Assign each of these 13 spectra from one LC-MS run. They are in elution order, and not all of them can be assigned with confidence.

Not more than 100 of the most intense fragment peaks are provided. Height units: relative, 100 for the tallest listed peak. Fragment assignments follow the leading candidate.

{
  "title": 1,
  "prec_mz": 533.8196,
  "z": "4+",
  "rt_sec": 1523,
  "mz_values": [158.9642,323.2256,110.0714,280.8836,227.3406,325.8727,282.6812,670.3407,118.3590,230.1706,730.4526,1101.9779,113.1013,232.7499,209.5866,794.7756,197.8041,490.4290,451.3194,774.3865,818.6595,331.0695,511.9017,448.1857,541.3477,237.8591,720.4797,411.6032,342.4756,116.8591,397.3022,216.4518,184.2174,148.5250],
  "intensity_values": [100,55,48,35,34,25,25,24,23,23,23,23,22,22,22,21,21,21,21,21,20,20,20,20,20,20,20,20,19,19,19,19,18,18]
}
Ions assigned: none made
Rank 1: no confident match

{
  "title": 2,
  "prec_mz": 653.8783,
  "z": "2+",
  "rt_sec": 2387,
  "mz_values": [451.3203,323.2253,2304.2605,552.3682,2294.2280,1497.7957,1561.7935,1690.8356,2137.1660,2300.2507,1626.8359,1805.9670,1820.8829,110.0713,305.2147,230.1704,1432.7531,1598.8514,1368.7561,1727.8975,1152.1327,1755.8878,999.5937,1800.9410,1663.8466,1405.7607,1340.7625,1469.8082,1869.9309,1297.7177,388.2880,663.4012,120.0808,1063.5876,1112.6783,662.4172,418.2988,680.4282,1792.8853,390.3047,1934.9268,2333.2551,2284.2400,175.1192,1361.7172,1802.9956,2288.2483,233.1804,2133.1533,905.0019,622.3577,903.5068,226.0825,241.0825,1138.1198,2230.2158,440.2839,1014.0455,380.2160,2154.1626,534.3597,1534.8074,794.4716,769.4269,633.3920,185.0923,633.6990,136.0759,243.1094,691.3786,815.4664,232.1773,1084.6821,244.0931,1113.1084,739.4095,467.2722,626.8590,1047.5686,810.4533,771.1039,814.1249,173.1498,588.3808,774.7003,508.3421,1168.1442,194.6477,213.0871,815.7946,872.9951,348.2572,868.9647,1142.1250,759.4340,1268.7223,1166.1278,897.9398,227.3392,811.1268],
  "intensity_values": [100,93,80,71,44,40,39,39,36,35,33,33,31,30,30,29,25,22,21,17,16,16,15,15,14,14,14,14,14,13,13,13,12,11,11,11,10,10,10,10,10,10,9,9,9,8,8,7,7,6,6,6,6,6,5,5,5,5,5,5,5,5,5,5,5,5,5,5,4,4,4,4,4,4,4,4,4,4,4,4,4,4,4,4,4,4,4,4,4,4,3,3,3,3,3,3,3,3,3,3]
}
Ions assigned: none made
Rank 1: none found

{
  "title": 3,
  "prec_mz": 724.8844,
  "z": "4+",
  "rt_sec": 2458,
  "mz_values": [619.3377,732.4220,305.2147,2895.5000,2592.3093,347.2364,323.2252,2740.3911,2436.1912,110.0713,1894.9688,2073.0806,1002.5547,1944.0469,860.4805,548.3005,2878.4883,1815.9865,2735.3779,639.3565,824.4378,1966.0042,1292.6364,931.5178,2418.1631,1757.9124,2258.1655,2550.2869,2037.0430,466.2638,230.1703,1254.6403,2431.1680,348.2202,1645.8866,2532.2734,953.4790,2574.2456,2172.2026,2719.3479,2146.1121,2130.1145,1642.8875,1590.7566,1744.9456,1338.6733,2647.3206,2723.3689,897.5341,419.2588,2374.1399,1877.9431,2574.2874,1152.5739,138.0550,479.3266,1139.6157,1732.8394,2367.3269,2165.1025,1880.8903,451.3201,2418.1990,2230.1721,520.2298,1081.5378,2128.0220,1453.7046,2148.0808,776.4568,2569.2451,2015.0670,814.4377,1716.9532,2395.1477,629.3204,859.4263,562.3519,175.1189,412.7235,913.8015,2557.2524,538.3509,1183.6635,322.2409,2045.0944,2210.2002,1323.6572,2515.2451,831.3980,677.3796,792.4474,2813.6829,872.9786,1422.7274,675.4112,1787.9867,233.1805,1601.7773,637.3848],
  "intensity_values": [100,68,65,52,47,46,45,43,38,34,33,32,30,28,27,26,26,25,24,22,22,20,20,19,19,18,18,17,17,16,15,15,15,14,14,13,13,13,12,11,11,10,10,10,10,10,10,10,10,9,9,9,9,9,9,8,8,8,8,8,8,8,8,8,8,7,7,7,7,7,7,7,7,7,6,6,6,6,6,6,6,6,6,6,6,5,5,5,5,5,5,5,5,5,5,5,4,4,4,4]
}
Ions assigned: none made
Rank 1: unidentified

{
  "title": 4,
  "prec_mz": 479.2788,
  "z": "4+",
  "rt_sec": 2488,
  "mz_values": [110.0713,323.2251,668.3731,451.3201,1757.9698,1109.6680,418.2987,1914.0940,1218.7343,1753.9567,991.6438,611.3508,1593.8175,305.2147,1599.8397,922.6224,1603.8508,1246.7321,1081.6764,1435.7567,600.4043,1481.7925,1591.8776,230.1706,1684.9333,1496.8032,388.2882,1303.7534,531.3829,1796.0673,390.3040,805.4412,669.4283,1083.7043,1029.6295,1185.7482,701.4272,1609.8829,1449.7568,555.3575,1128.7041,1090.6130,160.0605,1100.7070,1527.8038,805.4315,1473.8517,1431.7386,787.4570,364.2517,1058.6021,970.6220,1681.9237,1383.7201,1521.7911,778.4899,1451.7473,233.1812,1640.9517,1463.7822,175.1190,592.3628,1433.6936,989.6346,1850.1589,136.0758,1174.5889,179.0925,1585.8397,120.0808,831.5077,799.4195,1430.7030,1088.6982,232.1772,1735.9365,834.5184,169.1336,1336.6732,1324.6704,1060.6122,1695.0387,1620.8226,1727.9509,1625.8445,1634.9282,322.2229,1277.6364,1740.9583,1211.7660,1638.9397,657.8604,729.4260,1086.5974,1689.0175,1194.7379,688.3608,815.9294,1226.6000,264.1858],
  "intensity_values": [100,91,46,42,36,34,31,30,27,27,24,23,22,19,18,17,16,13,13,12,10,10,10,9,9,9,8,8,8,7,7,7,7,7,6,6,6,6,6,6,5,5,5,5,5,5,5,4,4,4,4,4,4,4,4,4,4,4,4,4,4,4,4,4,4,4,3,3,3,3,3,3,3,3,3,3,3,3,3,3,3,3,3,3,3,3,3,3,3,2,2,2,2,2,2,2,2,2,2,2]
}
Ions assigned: none made
Rank 1: none found

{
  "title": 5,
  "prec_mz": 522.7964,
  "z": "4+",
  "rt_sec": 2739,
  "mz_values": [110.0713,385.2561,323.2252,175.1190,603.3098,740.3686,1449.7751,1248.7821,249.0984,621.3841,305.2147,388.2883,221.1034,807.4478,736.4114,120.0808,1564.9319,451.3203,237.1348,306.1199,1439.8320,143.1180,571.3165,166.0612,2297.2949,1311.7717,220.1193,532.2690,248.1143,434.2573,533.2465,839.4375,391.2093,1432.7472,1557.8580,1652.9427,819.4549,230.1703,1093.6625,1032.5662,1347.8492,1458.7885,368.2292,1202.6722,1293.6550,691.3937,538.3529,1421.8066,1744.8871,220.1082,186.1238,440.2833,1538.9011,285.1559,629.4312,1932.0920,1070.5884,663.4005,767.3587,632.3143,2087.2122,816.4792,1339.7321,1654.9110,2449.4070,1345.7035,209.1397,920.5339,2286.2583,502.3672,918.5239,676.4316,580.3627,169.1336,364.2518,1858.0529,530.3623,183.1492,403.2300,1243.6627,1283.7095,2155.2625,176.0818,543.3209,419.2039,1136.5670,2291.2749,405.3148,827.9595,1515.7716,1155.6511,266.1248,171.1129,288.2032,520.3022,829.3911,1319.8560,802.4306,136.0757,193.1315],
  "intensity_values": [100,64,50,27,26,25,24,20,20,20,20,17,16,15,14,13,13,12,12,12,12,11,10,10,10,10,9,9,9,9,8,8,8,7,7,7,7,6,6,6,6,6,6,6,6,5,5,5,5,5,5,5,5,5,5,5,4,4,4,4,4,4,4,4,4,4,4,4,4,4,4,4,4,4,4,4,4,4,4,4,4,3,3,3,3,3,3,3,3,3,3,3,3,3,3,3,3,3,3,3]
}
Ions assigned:
y1 +R	175.1190
y2 +I	288.2032
y3 +P	385.2561
y3(2+)	193.1315
y5 +VH	621.3841
y6 +D	736.4114
y7 +A	807.4478
y8 +I	920.5339
y3-17	368.2292
y15-18(2+)	819.4549
b11-18	1449.7751
GIN internal	285.1559
H immonium	110.0713
intact tag	305.2147
Rank 1: [+304.2071]-QHGINVQSIADVHPIR
Confidence: fairly confident, 90%
Other contenders: none in contention

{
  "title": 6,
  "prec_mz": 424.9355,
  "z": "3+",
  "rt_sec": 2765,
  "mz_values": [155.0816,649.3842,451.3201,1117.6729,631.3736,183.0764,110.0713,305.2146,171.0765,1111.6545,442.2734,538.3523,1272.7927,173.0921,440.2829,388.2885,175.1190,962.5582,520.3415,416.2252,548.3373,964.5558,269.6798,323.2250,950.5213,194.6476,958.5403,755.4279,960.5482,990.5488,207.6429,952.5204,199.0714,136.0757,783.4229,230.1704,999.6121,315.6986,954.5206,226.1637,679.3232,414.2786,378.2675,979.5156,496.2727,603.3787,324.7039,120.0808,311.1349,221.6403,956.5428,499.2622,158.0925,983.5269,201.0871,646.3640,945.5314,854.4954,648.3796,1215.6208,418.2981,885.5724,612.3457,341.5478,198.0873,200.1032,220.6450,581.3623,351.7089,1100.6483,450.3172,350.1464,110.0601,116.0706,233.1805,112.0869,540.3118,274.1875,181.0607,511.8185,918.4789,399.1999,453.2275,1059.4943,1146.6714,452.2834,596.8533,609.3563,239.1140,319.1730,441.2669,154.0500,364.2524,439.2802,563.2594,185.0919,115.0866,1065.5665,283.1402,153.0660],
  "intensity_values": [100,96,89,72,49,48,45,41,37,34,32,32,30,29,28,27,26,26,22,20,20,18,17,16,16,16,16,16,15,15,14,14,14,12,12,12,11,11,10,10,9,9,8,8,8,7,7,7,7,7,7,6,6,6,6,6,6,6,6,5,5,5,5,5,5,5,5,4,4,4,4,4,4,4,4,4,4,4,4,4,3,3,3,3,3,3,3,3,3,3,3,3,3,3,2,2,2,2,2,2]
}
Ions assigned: none made
Rank 1: unassigned

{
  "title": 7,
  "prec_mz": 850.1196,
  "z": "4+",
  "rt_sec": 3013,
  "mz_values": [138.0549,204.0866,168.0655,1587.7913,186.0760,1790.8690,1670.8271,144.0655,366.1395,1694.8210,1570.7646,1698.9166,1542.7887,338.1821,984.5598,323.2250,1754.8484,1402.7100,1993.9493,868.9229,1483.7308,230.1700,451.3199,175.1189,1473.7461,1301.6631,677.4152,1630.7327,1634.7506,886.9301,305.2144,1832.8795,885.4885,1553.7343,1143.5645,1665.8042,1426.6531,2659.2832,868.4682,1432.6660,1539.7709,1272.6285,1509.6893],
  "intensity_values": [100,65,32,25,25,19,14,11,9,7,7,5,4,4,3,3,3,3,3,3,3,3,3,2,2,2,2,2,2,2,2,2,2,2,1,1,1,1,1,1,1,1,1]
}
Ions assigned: none made
Rank 1: unknown

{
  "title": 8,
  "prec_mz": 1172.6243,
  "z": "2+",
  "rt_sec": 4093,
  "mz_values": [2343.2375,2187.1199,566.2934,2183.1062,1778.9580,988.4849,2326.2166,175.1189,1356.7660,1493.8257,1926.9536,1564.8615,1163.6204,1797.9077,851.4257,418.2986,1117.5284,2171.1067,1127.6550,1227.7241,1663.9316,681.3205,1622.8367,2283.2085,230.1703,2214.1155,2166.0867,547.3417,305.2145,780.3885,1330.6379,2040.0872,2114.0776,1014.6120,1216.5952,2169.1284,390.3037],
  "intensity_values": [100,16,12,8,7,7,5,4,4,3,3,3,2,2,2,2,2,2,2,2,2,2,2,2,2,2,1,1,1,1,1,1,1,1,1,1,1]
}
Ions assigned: none made
Rank 1: unidentified

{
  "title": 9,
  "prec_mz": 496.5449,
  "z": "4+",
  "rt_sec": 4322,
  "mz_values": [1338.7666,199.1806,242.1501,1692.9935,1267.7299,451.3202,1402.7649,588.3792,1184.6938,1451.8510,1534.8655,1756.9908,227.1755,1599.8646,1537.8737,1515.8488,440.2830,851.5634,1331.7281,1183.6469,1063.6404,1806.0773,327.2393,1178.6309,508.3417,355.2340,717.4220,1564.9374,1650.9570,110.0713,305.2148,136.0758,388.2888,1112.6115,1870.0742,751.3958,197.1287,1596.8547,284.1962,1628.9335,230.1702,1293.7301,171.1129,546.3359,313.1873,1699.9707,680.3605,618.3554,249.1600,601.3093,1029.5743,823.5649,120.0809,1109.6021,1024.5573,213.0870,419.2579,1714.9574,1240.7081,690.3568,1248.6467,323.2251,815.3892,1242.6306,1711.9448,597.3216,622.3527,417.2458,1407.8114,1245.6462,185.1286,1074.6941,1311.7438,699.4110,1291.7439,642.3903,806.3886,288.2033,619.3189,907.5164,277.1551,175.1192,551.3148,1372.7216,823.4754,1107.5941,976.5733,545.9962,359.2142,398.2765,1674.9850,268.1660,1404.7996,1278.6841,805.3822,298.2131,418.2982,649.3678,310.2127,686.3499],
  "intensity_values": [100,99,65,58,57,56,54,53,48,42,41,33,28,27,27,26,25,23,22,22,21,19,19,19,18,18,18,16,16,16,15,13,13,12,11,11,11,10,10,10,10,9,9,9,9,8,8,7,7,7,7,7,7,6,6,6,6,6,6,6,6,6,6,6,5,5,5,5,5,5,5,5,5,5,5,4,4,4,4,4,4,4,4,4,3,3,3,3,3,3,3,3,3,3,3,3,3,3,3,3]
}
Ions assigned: none made
Rank 1: unidentified

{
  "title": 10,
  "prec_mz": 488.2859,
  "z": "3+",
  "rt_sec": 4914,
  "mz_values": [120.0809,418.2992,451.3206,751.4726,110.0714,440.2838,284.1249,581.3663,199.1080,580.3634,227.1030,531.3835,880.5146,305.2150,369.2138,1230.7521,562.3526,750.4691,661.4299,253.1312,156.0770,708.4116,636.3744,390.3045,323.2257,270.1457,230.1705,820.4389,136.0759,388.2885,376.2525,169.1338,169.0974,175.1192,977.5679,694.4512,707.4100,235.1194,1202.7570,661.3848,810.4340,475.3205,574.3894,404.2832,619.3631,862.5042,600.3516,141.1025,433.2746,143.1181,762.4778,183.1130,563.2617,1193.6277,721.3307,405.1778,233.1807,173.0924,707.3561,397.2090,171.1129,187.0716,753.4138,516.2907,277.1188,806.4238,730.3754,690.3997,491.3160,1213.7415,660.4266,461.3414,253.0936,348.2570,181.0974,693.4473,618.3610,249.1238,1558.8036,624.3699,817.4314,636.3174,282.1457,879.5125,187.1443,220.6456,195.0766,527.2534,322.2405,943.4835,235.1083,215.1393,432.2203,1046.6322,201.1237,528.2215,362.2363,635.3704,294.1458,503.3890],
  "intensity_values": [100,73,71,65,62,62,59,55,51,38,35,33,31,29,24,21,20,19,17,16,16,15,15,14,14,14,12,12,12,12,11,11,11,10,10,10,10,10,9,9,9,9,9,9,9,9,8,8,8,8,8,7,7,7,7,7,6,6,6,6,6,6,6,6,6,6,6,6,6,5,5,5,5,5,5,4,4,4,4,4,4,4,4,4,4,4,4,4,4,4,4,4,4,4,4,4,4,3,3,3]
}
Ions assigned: none made
Rank 1: unknown

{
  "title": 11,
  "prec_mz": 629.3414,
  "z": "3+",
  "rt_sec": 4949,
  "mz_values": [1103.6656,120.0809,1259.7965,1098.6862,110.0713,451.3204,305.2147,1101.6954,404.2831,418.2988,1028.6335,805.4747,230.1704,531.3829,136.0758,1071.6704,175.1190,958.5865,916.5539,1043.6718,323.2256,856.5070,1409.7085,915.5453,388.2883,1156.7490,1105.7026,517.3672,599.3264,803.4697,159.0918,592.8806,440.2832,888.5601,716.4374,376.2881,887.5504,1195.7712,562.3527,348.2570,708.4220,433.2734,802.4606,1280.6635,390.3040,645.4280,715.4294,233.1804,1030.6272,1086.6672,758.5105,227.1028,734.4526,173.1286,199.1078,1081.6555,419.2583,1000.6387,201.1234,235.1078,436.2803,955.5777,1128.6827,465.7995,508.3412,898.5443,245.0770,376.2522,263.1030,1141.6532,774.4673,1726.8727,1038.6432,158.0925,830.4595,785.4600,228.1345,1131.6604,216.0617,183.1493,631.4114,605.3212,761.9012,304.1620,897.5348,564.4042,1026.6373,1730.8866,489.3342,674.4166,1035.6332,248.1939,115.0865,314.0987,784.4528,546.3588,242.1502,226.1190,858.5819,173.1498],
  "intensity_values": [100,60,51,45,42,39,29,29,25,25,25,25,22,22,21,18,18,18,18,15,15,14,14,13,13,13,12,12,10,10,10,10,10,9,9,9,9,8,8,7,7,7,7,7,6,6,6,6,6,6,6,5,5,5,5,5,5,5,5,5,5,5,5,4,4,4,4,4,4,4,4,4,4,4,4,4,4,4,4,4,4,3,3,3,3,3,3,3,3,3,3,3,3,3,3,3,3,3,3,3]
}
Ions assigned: none made
Rank 1: none found

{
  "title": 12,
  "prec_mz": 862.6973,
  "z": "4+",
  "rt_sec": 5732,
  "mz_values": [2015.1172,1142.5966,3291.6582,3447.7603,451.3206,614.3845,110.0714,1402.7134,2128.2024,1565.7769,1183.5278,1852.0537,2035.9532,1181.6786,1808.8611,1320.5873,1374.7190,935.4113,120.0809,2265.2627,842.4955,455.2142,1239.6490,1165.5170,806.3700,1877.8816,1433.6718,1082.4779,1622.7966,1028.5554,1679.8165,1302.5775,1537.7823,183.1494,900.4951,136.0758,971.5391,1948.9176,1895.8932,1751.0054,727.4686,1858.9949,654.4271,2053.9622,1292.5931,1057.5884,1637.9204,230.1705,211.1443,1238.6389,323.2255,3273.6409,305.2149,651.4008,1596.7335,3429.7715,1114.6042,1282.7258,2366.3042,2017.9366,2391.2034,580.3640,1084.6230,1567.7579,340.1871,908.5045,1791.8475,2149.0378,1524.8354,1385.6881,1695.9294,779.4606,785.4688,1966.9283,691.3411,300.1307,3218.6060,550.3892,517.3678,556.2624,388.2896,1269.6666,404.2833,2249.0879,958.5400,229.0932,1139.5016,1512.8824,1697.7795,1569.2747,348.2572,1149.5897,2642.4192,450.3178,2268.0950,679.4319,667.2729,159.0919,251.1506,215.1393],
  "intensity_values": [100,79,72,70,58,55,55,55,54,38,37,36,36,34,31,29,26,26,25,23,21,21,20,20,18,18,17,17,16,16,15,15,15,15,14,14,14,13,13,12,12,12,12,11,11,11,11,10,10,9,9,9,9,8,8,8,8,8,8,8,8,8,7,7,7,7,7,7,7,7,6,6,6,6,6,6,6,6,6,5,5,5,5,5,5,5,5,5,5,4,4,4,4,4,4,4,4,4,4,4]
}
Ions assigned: none made
Rank 1: unknown

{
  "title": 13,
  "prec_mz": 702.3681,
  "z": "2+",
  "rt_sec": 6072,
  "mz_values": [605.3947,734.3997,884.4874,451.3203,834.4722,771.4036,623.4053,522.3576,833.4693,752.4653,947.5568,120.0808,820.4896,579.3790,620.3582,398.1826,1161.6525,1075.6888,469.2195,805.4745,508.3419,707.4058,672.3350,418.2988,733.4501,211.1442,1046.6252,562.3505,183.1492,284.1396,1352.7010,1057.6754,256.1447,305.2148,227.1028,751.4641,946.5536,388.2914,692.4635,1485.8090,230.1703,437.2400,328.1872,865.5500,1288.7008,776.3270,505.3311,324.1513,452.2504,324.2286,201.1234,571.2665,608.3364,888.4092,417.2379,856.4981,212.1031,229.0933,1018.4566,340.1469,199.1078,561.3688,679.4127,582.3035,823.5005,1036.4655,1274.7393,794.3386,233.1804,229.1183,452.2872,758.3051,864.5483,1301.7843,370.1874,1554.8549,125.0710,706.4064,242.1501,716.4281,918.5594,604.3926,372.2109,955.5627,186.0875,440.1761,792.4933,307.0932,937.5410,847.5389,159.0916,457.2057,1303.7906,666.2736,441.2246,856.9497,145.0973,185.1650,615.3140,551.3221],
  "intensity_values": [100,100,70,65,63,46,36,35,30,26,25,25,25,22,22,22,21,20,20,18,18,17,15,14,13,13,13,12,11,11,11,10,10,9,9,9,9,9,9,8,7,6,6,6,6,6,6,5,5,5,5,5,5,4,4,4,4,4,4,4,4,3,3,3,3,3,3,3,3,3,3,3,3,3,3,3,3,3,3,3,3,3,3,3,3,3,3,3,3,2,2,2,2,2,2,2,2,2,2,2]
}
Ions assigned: none made
Rank 1: none found

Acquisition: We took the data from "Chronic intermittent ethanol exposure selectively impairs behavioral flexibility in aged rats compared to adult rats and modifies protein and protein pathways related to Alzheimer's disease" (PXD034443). Source species: Rattus norvegicus. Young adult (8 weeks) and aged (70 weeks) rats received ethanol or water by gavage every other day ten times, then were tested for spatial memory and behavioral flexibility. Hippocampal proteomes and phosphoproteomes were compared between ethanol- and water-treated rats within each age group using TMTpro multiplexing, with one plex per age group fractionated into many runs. The sample: material: hippocampus; time: young adult (8 weeks old at start); tmt mix: ethanol gavage and water gavage rats; fraction: 2. Proteins were subjected to digestion with trypsin. Acquisition was done on Q Exactive HF.